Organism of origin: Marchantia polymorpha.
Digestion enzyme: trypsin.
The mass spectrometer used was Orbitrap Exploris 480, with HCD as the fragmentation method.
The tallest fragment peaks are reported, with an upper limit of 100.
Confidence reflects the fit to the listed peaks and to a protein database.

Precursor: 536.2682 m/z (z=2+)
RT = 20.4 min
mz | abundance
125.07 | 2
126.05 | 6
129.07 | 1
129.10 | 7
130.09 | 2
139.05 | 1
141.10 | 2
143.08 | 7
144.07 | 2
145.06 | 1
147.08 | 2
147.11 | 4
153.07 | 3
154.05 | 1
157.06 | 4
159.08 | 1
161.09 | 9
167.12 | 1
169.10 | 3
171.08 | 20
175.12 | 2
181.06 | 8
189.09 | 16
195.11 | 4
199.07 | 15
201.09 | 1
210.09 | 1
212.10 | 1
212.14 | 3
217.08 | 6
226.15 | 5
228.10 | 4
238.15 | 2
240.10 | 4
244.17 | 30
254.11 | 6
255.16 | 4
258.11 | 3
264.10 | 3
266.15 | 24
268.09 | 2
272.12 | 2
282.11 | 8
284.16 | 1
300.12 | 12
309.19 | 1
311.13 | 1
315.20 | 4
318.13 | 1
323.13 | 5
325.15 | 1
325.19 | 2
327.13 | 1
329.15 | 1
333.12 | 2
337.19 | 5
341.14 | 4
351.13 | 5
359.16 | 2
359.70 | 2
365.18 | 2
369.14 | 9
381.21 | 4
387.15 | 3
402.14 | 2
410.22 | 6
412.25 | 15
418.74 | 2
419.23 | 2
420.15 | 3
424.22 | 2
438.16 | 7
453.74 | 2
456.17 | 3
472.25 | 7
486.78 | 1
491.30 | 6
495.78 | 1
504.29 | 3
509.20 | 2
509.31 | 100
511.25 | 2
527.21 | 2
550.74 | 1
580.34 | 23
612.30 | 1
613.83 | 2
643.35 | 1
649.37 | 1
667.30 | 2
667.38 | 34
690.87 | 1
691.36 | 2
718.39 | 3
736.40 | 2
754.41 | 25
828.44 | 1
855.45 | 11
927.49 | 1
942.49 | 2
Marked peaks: [(129.10, "y1-H2O+"), (130.09, "y1-NH3+"), (141.10, "internal AP-CO"), (147.11, "y1+"), (159.08, "internal SA"), (167.12, "internal PP-CO"), (169.10, "internal AP"), (189.09, "a2+"), (195.11, "internal PP"), (199.07, "b2-H2O+"), (217.08, "b2+"), (226.15, "y2-H2O+"), (244.17, "y2+"), (255.16, "y5++"), (266.15, "internal APP"), (300.12, "b3-H2O+"), (315.20, "y3+"), (318.13, "b3+"), (325.19, "y7-H2O++"), (337.19, "internal APPA"), (387.15, "b4-H2O+"), (412.25, "y4+"), (419.23, "y9-H2O++"), (509.31, "y5+"), (580.34, "y6+"), (649.37, "y7-H2O+"), (667.38, "y7+"), (736.40, "y8-H2O+"), (754.41, "y8+"), (855.45, "y9+"), (942.49, "y10+")]
Sequences that fit:
1. ESTSSAPPAPK (prob. 0.99)
Modified residues: none; Formula: C45H74N12O18; Monoisotopic mass: 1070.5244 Da; Bonds covered: 10 of 10; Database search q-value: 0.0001; Observed mass: 1070.522 Da